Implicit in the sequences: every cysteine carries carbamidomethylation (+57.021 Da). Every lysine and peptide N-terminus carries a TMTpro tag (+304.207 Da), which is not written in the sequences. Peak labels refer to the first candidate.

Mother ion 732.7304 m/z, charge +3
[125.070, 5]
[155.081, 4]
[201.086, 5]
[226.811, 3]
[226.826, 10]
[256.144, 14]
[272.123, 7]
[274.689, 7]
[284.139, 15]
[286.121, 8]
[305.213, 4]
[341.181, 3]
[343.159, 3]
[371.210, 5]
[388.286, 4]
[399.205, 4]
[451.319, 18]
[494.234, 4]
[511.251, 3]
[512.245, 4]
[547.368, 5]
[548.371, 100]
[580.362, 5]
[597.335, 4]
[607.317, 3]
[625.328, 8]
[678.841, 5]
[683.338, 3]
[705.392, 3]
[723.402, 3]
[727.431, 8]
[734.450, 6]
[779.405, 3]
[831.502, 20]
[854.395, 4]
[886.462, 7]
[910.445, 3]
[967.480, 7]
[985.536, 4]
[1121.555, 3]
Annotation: 451.319 y1 +K, 580.362 y2 +E, 727.431 y3 +F, 723.402 b4, 886.462 b5 +Y, 985.536 b6 +V, 705.392 b4-H2O, 305.213 intact tag
Candidate: MISSYVGENALFEK, 90%
Modified residues: only the fixed ones | Molecular formula: C87[13C]14H160N18[15N]4O29S | Calculated mass: 2195.1793 Da | Precursor mass error: -4.5 ppm | Share of listed intensity explained: 15% | Backbone bonds with an ion: 6 of 13 | From protein: 3-oxoacid CoA-transferase subunit A (Bd2096, Q6MLB8) | Residues: 74-87 | Protein's organism: Bdellovibrio bacteriovorus | Neutral mass: 2195.169 Da

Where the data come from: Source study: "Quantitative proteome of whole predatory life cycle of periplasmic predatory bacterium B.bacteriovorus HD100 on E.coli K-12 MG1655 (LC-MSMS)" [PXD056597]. Organism: Bdellovibrio bacteriovorus HD100. Sample conditions: strain: HD100 and K-12 MG1655; material: cell pellet; genotype: wild type; medium: Ca/HEPES buffer. Protease used: trypsin. Mass spectrometer used: Orbitrap Fusion Lumos.